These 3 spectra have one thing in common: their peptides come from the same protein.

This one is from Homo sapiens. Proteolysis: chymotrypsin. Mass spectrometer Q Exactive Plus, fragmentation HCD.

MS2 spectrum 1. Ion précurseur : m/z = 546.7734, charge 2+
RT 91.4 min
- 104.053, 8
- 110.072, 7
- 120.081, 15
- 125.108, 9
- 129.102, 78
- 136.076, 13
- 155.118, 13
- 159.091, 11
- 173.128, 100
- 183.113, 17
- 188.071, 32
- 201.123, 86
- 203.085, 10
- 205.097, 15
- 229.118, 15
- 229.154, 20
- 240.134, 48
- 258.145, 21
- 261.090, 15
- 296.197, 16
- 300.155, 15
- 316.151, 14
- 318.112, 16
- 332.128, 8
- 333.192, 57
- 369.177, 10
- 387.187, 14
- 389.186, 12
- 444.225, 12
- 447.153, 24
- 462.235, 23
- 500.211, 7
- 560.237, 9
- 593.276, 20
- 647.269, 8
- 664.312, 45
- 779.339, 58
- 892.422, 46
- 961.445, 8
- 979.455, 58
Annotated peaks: 205.097 = y1, 333.192 = y2, 462.235 = y3, 593.276 = y4, 664.312 = y5, 779.339 = y6, 892.422 = y7, 979.455 = y8, 201.123 = b2, 444.225 = y3-18, 961.445 = y8-18, 183.113 = b2-18, 296.197 = b3-18, 173.128 = a2, 203.085 = internal-AM, 229.118 = internal-LD, 240.134 = internal-EK-18, 258.145 = internal-EK, 261.090 = internal-ME, 300.155 = internal-LDA, 316.151 = internal-SLD, 318.112 = internal-DAM, 332.128 = internal-AME, 387.187 = internal-SLDA, 389.186 = internal-MEK, 447.153 = internal-DAME, 104.053 = M immonium, 159.091 = W immonium
Candidate peptides:
* LSLDAMEKW - 99%

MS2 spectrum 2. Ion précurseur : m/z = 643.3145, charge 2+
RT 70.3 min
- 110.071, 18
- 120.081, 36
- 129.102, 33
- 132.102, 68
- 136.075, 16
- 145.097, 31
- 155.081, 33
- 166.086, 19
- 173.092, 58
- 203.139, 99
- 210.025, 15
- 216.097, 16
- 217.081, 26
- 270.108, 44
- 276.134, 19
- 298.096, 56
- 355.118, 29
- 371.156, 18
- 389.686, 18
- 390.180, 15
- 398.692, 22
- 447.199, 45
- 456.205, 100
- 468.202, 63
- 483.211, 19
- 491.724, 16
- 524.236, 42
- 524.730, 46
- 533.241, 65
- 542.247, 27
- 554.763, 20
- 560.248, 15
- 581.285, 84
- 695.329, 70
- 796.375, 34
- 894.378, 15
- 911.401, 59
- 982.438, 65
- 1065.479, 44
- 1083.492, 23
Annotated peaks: 132.102 = y1, 203.139 = y2, 298.096 = b2, 355.118 = b3, 468.202 = b4, 581.285 = b5, 695.329 = b6, 796.375 = b7, 398.692 = b7(2+), 911.401 = b8, 456.205 = b8(2+), 982.438 = b9, 491.724 = b9(2+), 1083.492 = b10, 542.247 = b10(2+), 389.686 = b7-18(2+), 390.180 = b7-17(2+), 894.378 = b8-17, 447.199 = b8-18(2+), 483.211 = b9-17(2+), 1065.479 = b10-18, 533.241 = b10-18(2+), 145.097 = internal-AT-28, 155.081 = internal-AT-18, 173.092 = internal-AT, 216.097 = internal-NT, 217.081 = internal-TD, 110.071 = H immonium
Candidate peptides:
* C(cam)HGILNTDATAL - 99%

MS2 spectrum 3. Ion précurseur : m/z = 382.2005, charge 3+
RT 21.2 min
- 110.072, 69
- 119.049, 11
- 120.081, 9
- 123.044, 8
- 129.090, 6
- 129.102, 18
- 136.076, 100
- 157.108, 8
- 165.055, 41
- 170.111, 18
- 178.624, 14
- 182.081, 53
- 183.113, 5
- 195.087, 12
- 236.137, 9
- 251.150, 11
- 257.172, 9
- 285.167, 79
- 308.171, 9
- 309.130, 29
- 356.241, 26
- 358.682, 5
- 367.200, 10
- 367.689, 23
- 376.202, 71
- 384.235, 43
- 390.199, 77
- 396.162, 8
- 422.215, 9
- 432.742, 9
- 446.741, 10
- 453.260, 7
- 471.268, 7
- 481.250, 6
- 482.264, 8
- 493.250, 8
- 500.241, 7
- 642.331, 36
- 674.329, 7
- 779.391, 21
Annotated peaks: 182.081 = y1, 674.329 = y6, 285.167 = b2, 384.235 = b3, 471.268 = b4, 236.137 = b4(2+), 642.331 = b6, 779.391 = b7, 390.199 = b7(2+), 446.741 = b8(2+), 482.264 = b9(2+), 453.260 = b4-18, 257.172 = a2, 356.241 = a3, 195.087 = internal-GH, 251.150 = internal-HI, 308.171 = internal-GHI, 309.130 = internal-NGH, 396.162 = internal-SNGH, 422.215 = internal-NGHI, 110.072 = H immonium, 136.076 = Y immonium
Candidate peptides:
* RQVSNGHIAY - 99%

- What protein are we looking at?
  Nck-associated protein 1 (NCKAP1, Q9Y2A7).

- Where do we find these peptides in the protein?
  LSLDAMEKW (253-261), CHGILNTDATAL (269-280), RQVSNGHIAY (798-807).

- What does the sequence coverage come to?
  3% (31 of 1128 residues).